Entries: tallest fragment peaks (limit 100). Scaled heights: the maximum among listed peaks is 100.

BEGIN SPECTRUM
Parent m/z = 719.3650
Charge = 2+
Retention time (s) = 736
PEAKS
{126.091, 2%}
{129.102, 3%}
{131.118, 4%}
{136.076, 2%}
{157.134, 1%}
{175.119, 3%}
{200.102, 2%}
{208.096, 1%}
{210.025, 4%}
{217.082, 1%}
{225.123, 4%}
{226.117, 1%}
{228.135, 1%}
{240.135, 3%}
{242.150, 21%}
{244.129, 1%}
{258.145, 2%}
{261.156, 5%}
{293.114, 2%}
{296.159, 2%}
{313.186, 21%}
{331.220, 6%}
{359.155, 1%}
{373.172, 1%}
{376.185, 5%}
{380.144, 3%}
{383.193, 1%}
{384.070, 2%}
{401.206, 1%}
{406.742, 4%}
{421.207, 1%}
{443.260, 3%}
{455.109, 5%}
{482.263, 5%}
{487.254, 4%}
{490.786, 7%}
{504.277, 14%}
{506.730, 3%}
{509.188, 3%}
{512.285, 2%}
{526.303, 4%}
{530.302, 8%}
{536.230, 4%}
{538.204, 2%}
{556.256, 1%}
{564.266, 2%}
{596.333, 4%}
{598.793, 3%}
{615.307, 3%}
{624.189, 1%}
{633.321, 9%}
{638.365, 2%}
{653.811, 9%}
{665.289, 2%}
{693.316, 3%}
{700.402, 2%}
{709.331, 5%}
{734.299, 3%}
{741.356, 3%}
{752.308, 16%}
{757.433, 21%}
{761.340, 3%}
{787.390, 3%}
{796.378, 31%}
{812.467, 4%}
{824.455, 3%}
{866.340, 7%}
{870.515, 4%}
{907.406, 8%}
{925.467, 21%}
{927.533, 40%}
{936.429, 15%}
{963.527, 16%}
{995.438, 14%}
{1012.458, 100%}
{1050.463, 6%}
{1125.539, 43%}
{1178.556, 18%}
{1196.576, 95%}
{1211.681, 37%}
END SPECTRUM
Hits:
#1 LQAISEYEKDNK [0.99]
Modified residues: none | Precursor mass error: +0.5 ppm | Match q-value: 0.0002 | Neutral mass: 1436.715 Da | Residues whose order the peaks leave open: L1-Q2, S5-E6, N11-K12
Annotation: 261.156 [y2], 376.185 [y3], 504.277 [y4], 633.321 [y5], 796.378 [y6], 1012.458 [y8], 506.730 [y8 2+], 1125.539 [y9], 1196.576 [y10], 598.793 [y10 2+], 242.150 [b2], 313.186 [b3], 129.102 [y1-H2O], 244.129 [y2-NH3], 359.155 [y3-NH3], 487.254 [y4-NH3], 615.307 [y5-H2O], 907.406 [y7-H2O], 995.438 [y8-NH3], 1178.556 [y10-H2O], 653.811 [y11-H2O 2+], 225.123 [b2-NH3], 296.159 [b3-NH3], 787.390 [b7-H2O], 200.102 [int QA], 217.082 [int SE], 240.135 [int EK-H2O], 258.145 [int EK], 293.114 [int EY], 373.172 [int EKD], 380.144 [int SEY], 421.207 [int YEK], 509.188 [int SEYE], 536.230 [int YEKD], 136.076 [Imm-Y]

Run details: The sample was taken from Polytomella sp. SAG 198.80. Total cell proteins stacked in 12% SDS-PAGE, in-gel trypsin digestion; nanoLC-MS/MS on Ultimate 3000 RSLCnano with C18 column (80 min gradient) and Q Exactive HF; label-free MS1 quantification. The sample: strain: SAG 198.80; material: cells; medium: HBP medium with butyrate (1 gC/L); time: exponential growth phase. Protease used: trypsin. Spectra from Q Exactive HF.